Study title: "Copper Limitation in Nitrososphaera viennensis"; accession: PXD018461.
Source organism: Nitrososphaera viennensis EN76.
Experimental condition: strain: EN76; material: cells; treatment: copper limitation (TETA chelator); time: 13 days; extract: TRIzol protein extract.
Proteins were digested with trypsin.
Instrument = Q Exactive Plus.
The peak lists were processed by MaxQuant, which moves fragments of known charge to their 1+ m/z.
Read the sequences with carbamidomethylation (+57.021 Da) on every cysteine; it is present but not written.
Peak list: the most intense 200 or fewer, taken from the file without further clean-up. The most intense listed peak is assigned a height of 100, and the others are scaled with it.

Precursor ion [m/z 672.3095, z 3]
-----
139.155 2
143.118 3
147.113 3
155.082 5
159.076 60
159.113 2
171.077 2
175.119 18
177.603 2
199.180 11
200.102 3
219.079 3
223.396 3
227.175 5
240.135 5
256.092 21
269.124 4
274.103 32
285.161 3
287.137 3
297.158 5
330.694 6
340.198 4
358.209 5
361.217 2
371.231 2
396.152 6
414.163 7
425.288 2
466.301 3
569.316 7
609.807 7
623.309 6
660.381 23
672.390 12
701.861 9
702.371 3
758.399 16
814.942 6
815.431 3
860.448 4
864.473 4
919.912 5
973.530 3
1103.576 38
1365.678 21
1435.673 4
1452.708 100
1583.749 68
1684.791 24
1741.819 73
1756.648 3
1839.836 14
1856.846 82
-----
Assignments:
mz,ion
175.119,y1 +R
660.381,y5
330.694,y5^2
1103.576,y9
609.807,y10^2 +D
1365.678,y11 +F
1452.708,y12 +S
1583.749,y13 +M
1684.791,y14 +T
1741.819,y15 +G
1856.846,y16 +D
159.076,b2 +SA
274.103,b3 +D
287.137,y2-NH3
1435.673,y12-NH3
256.092,b3-H2O
414.163,b5-H2O
219.079,internal MS
Ranking:
- SADGTMSFDNTLDSRIER [high]
Chemical formula: C81H131N25O33S | Calculated mass: 2013.9062 Da | Error: +0.2 ppm | Bonds covered: 10 of 17 | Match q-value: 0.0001 | Organism: Nitrososphaera viennensis | Measured neutral mass: 2013.907 Da